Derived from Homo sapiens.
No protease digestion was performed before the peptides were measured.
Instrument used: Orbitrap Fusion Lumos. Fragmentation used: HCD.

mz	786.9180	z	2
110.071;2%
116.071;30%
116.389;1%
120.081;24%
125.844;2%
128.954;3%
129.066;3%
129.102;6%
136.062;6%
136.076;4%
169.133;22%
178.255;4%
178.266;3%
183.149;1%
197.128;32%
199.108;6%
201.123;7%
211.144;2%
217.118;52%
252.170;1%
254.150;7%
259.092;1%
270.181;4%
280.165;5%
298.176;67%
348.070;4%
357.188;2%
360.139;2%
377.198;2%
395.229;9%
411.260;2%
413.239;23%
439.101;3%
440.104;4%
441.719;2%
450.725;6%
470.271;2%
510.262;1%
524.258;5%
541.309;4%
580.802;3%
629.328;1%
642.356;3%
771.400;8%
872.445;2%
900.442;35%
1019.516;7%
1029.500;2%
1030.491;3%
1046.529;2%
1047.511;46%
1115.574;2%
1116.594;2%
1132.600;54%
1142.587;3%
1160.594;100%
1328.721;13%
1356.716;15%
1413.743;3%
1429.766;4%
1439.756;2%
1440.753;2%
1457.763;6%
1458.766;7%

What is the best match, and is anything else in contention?
1. RAELATEEFLPVTP [99%]

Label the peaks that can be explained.
116.071 is y1, 120.081 is imm F, 169.133 is internal-PV-CO, 183.149 is internal-LP-CO, 197.128 is internal-PV, 199.108 is y2-H2O, 201.123 is internal-VT, 211.144 is internal-LP, 217.118 is y2, 259.092 is internal-EE, 298.176 is y3-H2O, 357.188 is b3, 360.139 is internal-TEE, 377.198 is b7-H2O(2+), 395.229 is y4-H2O, 411.260 is internal-LPVT, 413.239 is y4, 441.719 is b8-H2O(2+), 450.725 is b8(2+), 470.271 is b4, 524.258 is b9(2+), 541.309 is b5, 580.802 is b10(2+), 629.328 is b11(2+), 642.356 is b6, 771.400 is b7, 872.445 is a8, 900.442 is b8, 1019.516 is a9, 1029.500 is b9-H2O, 1030.491 is b9-NH3, 1047.511 is b9, 1132.600 is a10, 1142.587 is b10-H2O, 1160.594 is b10, 1328.721 is a12, 1356.716 is b12, 1429.766 is a13, 1439.756 is b13-H2O, 1440.753 is b13-H2O M+1, 1457.763 is b13, 1458.766 is b13 M+1

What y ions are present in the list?
y1, y2 and y4.

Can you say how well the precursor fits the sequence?
theoretical_mz=786.9170; error=+1.2 ppm.

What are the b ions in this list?
b3, b4, b5, b6, b7, b8, b9, b10, b11, b12 and b13.

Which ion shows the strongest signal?
m/z 1160.594 corresponds to b10, i.e. the first 10 residues (RAELATEEFL), charge 1+.